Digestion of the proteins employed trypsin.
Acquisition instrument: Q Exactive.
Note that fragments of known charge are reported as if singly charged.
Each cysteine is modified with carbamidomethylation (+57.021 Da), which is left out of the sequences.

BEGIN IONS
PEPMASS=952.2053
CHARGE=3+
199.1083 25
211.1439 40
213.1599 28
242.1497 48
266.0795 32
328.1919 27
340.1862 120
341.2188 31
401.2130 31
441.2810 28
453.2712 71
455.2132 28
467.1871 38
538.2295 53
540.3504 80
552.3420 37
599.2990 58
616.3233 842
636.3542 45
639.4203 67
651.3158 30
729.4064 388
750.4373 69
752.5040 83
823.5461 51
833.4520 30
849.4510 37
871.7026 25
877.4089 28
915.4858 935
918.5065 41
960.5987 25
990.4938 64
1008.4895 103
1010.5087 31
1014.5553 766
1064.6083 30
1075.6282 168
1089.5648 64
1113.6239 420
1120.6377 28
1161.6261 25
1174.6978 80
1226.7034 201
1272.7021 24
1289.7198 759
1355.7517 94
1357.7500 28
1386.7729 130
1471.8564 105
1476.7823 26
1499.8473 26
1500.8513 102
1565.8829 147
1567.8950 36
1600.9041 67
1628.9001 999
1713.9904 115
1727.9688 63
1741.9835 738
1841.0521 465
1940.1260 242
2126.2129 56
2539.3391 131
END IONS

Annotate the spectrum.
211.1439 PI internal; 213.1599 LV internal; 242.1497 QL internal; 340.1862 PIE internal; 341.2188 QLV internal; 441.2810 b_4; 453.2712 PIEI internal; 455.2132 DPIE internal; 467.1871 HDVD internal; 540.3504 b_5; 552.3420 PIEIV internal; 599.2990 y_5-17; 616.3233 y_5; 636.3542 b_12-18(2+); 639.4203 b_6; 729.4064 y_6; 750.4373 b_14(2+); 752.5040 b_7; 823.5461 b_8; 915.4858 y_7; 960.5987 b_9; 1014.5553 y_8; 1075.6282 b_10; 1113.6239 y_9; 1174.6978 b_11; 1226.7034 y_10; 1272.7021 b_12-17; 1289.7198 b_12; 1355.7517 y_11; 1386.7729 b_13; 1471.8564 a_14; 1499.8473 b_14; 1565.8829 y_13; 1600.9041 a_15; 1628.9001 b_15; 1713.9904 a_16; 1741.9835 b_16; 1841.0521 b_17; 1940.1260 b_18; 2126.2129 b_19

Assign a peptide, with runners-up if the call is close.
KAQLVVIAHDVDPIEIVVWLPALCR [0.99]

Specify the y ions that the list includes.
y5, y6, y7, y8, y9, y10, y11 and y13.

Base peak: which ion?
Identity of m/z 1628.9001: b_15 - the first 15 residues (KAQLVVIAHDVDPIE), charge 1+.

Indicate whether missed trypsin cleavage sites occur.
1 missed, following K1.